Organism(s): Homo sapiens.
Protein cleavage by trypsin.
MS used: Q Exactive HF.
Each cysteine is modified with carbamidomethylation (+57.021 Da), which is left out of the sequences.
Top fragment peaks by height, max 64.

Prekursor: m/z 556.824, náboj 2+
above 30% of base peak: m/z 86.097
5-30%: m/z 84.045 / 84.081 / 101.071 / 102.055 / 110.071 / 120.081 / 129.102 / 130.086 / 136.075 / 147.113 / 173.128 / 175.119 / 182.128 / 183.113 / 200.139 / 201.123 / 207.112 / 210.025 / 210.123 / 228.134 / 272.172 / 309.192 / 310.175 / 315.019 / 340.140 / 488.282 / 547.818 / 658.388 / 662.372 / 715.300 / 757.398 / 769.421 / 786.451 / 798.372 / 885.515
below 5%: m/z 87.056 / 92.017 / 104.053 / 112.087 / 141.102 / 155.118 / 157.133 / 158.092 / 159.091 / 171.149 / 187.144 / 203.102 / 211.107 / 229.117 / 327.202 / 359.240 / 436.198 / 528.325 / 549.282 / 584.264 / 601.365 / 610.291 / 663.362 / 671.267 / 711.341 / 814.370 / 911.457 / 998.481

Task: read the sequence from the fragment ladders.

Precursor m/z = 556.824, charge = 2+, neutral mass = 1111.633 Da.

The y ions, taken from the C-terminus, build up from water plus a proton (19.018):
y1 175.119: +156.101 = R
y3 359.240: +184.121 = possibly A + L/I (order not shown)
y4 488.282: +129.042 = E
y5 601.365: +113.083 = L/I
y6 658.388: +57.023 = G
y7 786.451: +128.063 = Q
y8 885.515: +99.064 = V
The whole peptide (MH+) lies 227.13 above the last y ion, matching possibly A + R, or L/I + N, or Q + V (order not shown)

b ladder (N-terminus first), start = proton (1.007):
b2 228.134: +227.127 = possibly A + R, or L/I + N, or Q + V (order not shown)
b3 327.202: +99.068 = V

The steps fix [gap 227.127]VQGLE[gap 184.121]R, where a mass stands for residues that they leave open. Leu and Ile weigh the same, so both are written L.

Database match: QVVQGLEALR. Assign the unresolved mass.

Gap 227.127 -> QV (227.127)
Gap 184.121 -> AL (184.121)
The peptide's calculated mass is 1111.635 Da.

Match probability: 0.99
Annotated peaks:
ion	m/z
imm E-H2O	84.05
imm L/I	86.10
a1	101.07
imm E	102.06
imm R-NH3	112.09
y1-NH3	158.09
y1	175.12
a2	200.14
b2-H2O	210.12
b2-NH3	211.11
b2	228.13
b3-H2O	309.19
b3-NH3	310.18
b3	327.20
y3	359.24
y4	488.28
parent-H2O^2	547.82
y5	601.37
y6	658.39
y7-NH3	769.42
y7	786.45
y8	885.52